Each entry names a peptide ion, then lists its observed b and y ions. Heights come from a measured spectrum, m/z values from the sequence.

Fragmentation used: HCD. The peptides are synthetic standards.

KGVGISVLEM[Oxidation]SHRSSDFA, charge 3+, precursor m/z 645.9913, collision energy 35
(641.3981 100%) b7
(237.1234 61%) y2
(906.4064 58%) y8
(850.4252 56%) b16^2+
(542.3297 50%) b6
(819.3744 50%) y7
(682.3155 47%) y6
(455.2976 44%) b5
(285.1921 42%) b3
(754.4822 39%) b8
(186.1237 36%) b2
(904.4358 22%) y17^2+
(1053.4418 22%) y9
(883.5247 19%) b9
(342.2136 17%) b4
(410.1908 14%) y7^2+
(741.3381 14%) y13^2+
(875.9250 14%) y16^2+
(648.2879 11%) y11^2+
(826.3909 11%) y15^2+
(591.7458 8%) y10^2+
(1295.5685 8%) y11
(453.7068 6%) y8^2+

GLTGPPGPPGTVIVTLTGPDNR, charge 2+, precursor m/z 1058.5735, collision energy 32
(894.4861 100%) y18^2+
(289.1619 36%) y2
(768.9227 35%) y15^2+
(1536.8380 25%) y15
(1690.9122 24%) y17
(873.4424 16%) y8
(922.9969 16%) y19^2+
(1439.7853 15%) y14
(558.2631 14%) y5
(659.3107 14%) y6
(1593.8595 12%) y16
(972.5109 11%) y9
(1085.5950 10%) y10
(580.3090 9%) b7
(845.9598 8%) y17^2+
(772.3948 7%) y7
(501.2416 6%) y4
(973.5208 6%) y20^2+
(426.2347 5%) b5
(1184.6633 5%) y11
(1342.7325 5%) y13
(171.1128 3%) b2
(175.1190 3%) y1
(1285.7111 3%) y12
(329.1819 2%) b4
(523.2875 2%) b6
(677.3617 2%) b8
(720.3963 2%) y14^2+
(797.4334 2%) y16^2+
(1031.5520 2%) b12
(1144.6361 2%) b13
(1787.9650 2%) y18
(272.1605 1%) b3
(932.4836 1%) b11
(1243.7045 1%) b14
(1344.7522 1%) b15

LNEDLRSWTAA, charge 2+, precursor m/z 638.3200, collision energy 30
(1048.5059 100%) y9
(228.1343 89%) b2
(161.0921 73%) y2
(804.4363 59%) y7
(919.4632 54%) y8
(1014.5003 45%) b8
(1162.5487 44%) y10
(1115.5480 41%) b9
(691.3522 31%) y6
(741.3890 23%) b6
(828.4210 18%) b7
(262.1397 17%) y3
(357.1768 15%) b3
(558.2776 11%) b9^2+
(585.2878 11%) b5
(507.7538 9%) b8^2+
(472.2038 7%) b4
(593.7962 5%) b10^2+
(1186.5851 5%) b10

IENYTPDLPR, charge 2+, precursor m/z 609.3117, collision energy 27
(597.3355 100%) y5
(975.4894 74%) y8
(698.3832 55%) y6
(243.1339 45%) b2
(357.1768 26%) b3
(861.4465 26%) y7
(385.2558 15%) y3
(1104.5320 11%) y9
(272.1717 10%) y2
(520.2402 7%) b4
(621.2878 7%) b5
(349.6952 3%) y6^2+
(488.2484 3%) y8^2+
(500.2827 3%) y4
(175.1190 2%) y1
(299.1714 2%) y5^2+
(552.7697 2%) y9^2+

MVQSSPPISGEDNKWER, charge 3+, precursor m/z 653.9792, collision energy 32
(714.3493 100%) y12^2+
(665.8229 20%) y11^2+
(1120.5018 19%) y9
(1330.6385 12%) y11
(231.1162 10%) b2
(757.8654 10%) y13^2+
(560.7545 9%) y9^2+
(801.3813 8%) y14^2+
(1033.4697 8%) y8
(359.1747 6%) b3
(732.3787 6%) y5
(175.1190 4%) y1
(490.2408 4%) y3
(617.2966 4%) y10^2+
(847.4057 4%) y6
(1233.5858 4%) y10
(1427.6914 3%) y12
(304.1616 2%) y2
(517.2385 2%) y8^2+
(865.4106 2%) y15^2+
(976.4483 2%) y7